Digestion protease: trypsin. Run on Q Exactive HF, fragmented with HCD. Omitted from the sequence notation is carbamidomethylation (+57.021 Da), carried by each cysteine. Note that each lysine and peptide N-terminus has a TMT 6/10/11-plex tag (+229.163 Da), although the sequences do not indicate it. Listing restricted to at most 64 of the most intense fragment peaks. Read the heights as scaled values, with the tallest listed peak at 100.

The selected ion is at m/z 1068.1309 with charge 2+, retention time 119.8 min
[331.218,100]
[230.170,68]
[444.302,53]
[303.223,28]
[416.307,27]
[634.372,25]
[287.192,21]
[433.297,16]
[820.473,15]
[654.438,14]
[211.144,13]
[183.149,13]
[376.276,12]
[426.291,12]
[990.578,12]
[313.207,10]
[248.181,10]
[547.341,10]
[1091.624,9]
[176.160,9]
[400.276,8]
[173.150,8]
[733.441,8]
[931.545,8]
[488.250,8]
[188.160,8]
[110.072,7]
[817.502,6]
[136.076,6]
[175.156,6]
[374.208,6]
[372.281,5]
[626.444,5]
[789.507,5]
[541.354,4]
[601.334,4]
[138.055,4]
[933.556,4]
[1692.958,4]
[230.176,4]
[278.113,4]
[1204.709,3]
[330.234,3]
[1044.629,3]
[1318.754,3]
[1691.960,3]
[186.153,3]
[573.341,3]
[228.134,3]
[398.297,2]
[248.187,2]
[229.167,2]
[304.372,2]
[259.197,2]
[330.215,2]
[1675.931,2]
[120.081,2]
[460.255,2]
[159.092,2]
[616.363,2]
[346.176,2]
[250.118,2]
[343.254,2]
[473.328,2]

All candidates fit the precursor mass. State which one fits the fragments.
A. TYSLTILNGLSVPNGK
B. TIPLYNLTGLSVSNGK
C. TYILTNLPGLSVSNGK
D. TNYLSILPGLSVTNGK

The answer is B.

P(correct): 0.99
Explained peaks: imm Y 136.076; internal-IP-CO 183.149; internal-IP 211.144; internal-NL 228.134; intact tag 230.170; internal-YN-CO 250.118; internal-YN 278.113; a1 303.223; b1 331.218; internal-PLY 374.208; y1 376.276; a2 416.307; b2-H2O 426.291; y2 433.297; b2 444.302; internal-PLYN 488.250; b3 541.354; y3 547.341; internal-PLYNL 601.334; y4-H2O 616.363; a4 626.444; y4 634.372; b4 654.438; y5 733.441; a5 789.507; b5 817.502; y6 820.473; b6 931.545; y7 933.556; y8 990.578; b7 1044.629; y9 1091.624; y10 1204.709; y11 1318.754; y14 1691.960; y14 13C 1692.958